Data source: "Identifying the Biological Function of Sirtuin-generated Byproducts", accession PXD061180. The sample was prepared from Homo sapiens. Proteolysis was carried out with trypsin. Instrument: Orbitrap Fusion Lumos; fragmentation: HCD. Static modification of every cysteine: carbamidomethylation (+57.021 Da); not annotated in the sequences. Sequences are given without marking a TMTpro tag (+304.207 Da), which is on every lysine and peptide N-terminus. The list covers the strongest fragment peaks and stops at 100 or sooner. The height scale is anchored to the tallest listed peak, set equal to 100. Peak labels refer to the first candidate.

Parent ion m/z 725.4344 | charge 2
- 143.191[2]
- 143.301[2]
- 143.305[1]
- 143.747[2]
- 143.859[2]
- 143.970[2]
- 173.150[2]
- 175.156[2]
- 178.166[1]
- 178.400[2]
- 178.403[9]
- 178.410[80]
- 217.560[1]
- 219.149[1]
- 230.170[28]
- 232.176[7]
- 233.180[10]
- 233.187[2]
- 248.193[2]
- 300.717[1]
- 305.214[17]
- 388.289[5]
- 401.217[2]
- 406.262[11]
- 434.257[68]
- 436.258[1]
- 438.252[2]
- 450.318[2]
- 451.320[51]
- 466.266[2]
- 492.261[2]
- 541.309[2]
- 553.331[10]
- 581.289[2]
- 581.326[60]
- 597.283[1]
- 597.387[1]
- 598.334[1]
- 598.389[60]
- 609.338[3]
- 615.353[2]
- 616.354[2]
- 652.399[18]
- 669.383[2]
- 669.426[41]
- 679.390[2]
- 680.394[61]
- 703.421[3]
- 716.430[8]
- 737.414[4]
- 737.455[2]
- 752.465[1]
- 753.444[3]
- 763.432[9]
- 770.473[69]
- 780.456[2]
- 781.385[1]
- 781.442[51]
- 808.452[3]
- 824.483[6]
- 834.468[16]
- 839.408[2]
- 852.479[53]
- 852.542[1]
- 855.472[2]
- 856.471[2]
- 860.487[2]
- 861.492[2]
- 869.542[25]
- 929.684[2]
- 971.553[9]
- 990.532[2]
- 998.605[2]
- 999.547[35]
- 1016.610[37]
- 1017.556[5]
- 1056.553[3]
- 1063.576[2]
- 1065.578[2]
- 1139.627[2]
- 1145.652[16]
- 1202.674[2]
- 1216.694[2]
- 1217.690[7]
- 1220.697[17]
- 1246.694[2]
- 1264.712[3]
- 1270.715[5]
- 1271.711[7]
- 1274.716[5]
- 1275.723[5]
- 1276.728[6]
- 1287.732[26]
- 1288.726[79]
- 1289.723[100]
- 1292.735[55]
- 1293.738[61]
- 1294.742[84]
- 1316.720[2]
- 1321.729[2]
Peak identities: y1 at 451.320, y2 at 598.389, y3 at 669.426, y4 at 770.473, y5 at 869.542, y6 at 1016.610, b1 at 434.257, b2 at 581.326, b3 at 680.394, b4 at 781.442, b5 at 852.479, b6 at 999.547, y4-H2O at 752.465, y4-NH3 at 753.444, y6-H2O at 998.605, b4-H2O at 763.432, b5-H2O at 834.468, a1 at 406.262, a2 at 553.331, a3 at 652.399, a5 at 824.483, a6 at 971.553, p-H2O 2+ at 716.430, cleaved tag at 305.214
Rank 1: EFVTAFK (99%)
Calculated mass: 1448.8524 Da
Mass error: +1.2 ppm
Bonds covered: 6 of 6
Protein match: Protein disulfide-isomerase A4 (PDIA4, P13667)
Residues: 500-506
Organism: Homo sapiens
Measured neutral mass: 1448.854 Da